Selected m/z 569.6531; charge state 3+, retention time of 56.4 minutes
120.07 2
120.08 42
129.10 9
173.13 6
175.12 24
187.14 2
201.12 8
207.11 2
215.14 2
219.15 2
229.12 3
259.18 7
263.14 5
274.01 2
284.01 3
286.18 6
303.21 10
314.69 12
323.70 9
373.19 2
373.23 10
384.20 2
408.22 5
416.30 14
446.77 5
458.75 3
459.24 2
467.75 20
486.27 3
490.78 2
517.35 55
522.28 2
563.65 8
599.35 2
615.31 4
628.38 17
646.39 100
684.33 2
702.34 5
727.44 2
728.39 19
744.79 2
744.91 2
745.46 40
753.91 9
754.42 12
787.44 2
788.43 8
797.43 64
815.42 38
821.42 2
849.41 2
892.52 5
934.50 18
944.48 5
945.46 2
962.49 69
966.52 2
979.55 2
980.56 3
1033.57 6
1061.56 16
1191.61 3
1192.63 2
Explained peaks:
y1+ +R: 175.12
y2+ +K: 303.21
y3+ +L: 416.30
y4+ +T: 517.35
y4++: 259.18
y5+ +E: 646.39
y5++: 323.70
y6+ +V: 745.46
y6++: 373.23
y7+ +F: 892.52
y7++: 446.77
y8+ +S: 979.55
y12++: 753.91
y13++ +S: 797.43
b2+ +LS: 201.12
b4+ +ER: 486.27
b5+ +I: 599.35
b6+ +E: 728.39
b7+ +S: 815.42
b7++: 408.22
b8+ +F: 962.49
b9+ +V: 1061.56
y2-NH3+: 286.18
y5-H2O+: 628.38
y5-H2O++: 314.69
y6-H2O+: 727.44
y12-H2O++: 744.91
y13-H2O++: 788.43
b8-H2O+: 944.48
b8-NH3+: 945.46
b9-H2O++: 522.28
a2+: 173.13
a8+: 934.50
a9+: 1033.57
p-H2O+++: 563.65
int(TL-CO): 187.14
int(TL): 215.14
int(VE): 229.12
immonium F: 120.08
y12++ isotope: 754.42
Best match: LSERIESFVETLKR, 0.99
Elemental formula: C75H127N21O24; Explained intensity: 88%; Bonds covered: 12 of 13; Protein: Translation initiation factor eIF2B subunit beta (EIF2B2, P49770); Residues: 11-24; Species: Homo sapiens; Observed mass: 1705.937 Da; Order not shown by the fragments: E3-R4

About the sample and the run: Sample source (organism): Homo sapiens. Fragmentation | HCD.